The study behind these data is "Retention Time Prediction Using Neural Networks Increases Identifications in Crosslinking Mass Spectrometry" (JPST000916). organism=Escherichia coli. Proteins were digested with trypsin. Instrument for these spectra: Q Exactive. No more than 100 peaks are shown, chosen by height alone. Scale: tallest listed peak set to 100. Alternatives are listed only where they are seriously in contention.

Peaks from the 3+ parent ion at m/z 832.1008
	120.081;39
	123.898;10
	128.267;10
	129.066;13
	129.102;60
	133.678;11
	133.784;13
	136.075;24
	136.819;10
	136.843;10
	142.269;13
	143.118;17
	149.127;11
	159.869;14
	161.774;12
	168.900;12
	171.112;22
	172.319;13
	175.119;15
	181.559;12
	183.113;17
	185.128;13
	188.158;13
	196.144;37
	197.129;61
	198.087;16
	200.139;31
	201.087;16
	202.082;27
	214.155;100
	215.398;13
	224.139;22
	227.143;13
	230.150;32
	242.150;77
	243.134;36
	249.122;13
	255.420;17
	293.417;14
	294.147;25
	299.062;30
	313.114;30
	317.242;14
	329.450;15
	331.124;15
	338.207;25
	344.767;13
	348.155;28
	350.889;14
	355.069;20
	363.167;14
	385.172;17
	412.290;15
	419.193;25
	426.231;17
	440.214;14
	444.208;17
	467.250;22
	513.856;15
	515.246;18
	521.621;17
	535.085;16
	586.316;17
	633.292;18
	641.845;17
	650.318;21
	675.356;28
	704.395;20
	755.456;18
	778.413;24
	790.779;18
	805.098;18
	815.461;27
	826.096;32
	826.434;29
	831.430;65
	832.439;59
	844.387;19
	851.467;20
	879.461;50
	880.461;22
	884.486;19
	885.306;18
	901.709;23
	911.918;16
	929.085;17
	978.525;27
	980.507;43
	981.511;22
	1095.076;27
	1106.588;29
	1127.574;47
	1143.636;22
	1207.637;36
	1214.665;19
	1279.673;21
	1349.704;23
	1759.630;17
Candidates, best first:
1. QLIESNIAEFAATQVTKQDIM(ox)K [highly likely]
Mods: oxidation on M21
Chemical formula: C108H180N28O37S
Theoretical neutral mass: 2493.2785 Da
Precursor mass error: +0.8 ppm
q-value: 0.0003
Protein's organism: Escherichia coli
Measured neutral mass: 2493.281 Da
Interpreted peaks:
y2 294.15
y5 650.32
y6 778.41
y7 879.46
y8 978.53
y9 1106.59
y10 1207.64
y12 1349.70
y12²⁺ 675.36
b2 242.15
y1-H2O 129.10
y2-CH4SO 230.15
y5-CH4SO 586.32
y5-NH3 633.29
y7-CH4SO 815.46
y10-CH4SO 1143.64
y11-CH4SO 1214.67
b2-H2O 224.14
b3-NH3 338.21
b4-NH3 467.25
b8-H2O 851.47
b9-H2O 980.51
b10-H2O 1127.57
a2 214.16
precursor-H2O³⁺ 826.10
internal-ESN-H2O 313.11
internal-ESN 331.12
internal-AEF 348.16
internal-AEFA 419.19
internal-IESN 444.21
immonium F 120.08
precursor-H2O³⁺ iso1 826.43
y7 iso1 880.46
b9-H2O iso1 981.51